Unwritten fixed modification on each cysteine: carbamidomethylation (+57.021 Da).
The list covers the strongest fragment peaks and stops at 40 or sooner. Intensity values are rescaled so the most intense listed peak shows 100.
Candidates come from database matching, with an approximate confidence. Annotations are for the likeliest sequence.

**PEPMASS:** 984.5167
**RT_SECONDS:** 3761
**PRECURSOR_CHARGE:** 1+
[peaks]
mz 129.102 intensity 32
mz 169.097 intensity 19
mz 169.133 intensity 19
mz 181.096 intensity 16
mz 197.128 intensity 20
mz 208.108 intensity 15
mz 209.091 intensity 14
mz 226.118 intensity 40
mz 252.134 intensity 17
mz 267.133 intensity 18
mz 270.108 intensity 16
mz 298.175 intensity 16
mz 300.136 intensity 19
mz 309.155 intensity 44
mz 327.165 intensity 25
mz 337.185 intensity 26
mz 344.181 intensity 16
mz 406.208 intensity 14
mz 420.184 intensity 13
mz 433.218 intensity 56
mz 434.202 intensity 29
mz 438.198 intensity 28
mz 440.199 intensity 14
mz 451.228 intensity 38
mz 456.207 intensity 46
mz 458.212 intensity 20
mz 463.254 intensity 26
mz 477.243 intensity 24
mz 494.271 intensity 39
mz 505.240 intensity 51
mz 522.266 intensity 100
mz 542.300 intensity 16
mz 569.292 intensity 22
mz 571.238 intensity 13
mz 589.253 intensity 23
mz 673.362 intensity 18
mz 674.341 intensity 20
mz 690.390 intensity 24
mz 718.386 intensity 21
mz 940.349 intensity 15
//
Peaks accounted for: y2+ +TF 267.133 | y4+ +PV 463.254 | b2+ +[Gln->pyro-Glu]-QP 209.091 | b3+ +K 337.185 | b4+ +N 451.228 | b5+ +A 522.266 | b7+ +PV 718.386 | b4-H2O+ 433.218 | b4-NH3+ 434.202 | b5-NH3+ 505.240 | a2+ 181.096 | a5+ 494.271 | a7+ 690.390 | int PVT 298.175
Possible sequences:
1. [Gln->pyro-Glu]-QPKNAPVTF (0.99)
Molecular formula: C46H69N11O13
Precursor error: +1.8 ppm
Matched intensity: 45%
Backbone bonds with an ion: 5 of 8
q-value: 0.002
Order not shown by the fragments: Q1-P2, P6-V7, T8-F9

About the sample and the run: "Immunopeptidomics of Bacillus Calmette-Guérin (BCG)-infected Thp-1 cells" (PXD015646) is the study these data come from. These peptides were analyzed without prior protease digestion. Instrument used: Orbitrap Fusion Lumos.